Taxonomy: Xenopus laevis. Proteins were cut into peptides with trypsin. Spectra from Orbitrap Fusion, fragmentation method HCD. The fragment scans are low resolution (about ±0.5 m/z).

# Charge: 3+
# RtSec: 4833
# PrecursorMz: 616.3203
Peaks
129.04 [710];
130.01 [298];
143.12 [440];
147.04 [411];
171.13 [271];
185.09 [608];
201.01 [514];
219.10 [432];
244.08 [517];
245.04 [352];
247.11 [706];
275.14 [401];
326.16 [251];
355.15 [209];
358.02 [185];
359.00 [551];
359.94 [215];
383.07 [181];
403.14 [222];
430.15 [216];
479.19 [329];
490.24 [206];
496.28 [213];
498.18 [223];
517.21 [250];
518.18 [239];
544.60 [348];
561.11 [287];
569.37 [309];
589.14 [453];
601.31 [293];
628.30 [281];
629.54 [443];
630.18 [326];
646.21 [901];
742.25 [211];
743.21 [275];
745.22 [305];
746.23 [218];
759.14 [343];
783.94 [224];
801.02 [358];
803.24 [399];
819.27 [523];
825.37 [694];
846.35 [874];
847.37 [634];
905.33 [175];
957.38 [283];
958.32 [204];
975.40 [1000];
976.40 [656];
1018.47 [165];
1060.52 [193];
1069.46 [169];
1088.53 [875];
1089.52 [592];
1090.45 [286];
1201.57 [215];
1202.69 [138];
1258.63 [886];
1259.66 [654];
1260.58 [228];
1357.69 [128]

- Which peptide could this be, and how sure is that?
  MDENVGLLETVEELKK
Confidence: 0.99
Could also be: none

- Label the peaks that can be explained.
  975.40 (y8); 646.21 (b6 or y5); 1258.63 (y11); 1088.53 (y9); 846.35 (y7); 129.04 (y1-H2O); 247.11 (b2); 976.40 (y8 isotope); 1259.66 (y11 isotope); 1089.52 (y9 isotope); 589.14 (b5); 629.54 (y11++); 219.10 (a2); 147.04 (y1); 275.14 (y2); 801.02 (y14++); 544.60 (y9++); 759.14 (b7); 745.22 (y6); 601.31 (y10++ or b11++); 561.11 (a5); 628.30 (y5-H2O); 326.16 (y8+++); 517.21 (y4); 1201.57 (y10 or b11); 742.25 (b7-NH3); 358.02 (b3-H2O); 1357.69 (y12)

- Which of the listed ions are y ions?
  y1, y2, y4, y6, y7, y8, y9, y11, y12 and y14.

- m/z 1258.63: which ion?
  At m/z 1258.63 the ion is y11, which denotes the last 11 residues (GLLETVEELKK), charge 1+.

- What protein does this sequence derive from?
  Myosin-9 (myh9.S, A0A1L8GGP5), residues 1373 to 1388.